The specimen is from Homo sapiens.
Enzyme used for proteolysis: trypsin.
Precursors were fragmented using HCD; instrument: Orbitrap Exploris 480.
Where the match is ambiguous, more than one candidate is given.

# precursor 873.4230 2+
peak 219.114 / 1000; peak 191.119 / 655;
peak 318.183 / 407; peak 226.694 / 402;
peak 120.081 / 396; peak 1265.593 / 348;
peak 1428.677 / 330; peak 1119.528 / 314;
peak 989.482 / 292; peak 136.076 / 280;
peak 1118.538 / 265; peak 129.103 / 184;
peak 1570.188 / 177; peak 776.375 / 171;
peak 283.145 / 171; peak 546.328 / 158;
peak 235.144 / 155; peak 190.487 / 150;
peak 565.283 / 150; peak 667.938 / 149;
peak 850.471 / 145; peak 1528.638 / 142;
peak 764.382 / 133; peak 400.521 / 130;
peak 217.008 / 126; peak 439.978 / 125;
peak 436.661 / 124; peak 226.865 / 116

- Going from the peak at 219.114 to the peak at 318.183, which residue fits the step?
  A residue mass of 99.068, that of valine (V), matches the observed gap of 99.069.

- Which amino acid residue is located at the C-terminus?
  Lysine, written K.

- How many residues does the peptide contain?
  Peptide length = 15 residues.

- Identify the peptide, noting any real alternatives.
  1. AFVYFENVDDAKEAK | 99%

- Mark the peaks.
  m/z 219.114: b2
m/z 191.119: a2
m/z 318.183: b3
m/z 120.081: imm F
m/z 1265.593: y11
m/z 1428.677: y12
m/z 989.482: y9
m/z 136.076: imm Y
m/z 1118.538: y10
m/z 129.103: y1-H2O
m/z 776.375: y7
m/z 546.328: y5
m/z 764.382: y13²⁺

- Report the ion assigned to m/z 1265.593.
  The identity of the m/z 1265.593 peak is y11: the last 11 residues (FENVDDAKEAK), charge 1+.

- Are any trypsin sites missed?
  1 left uncut: after K12.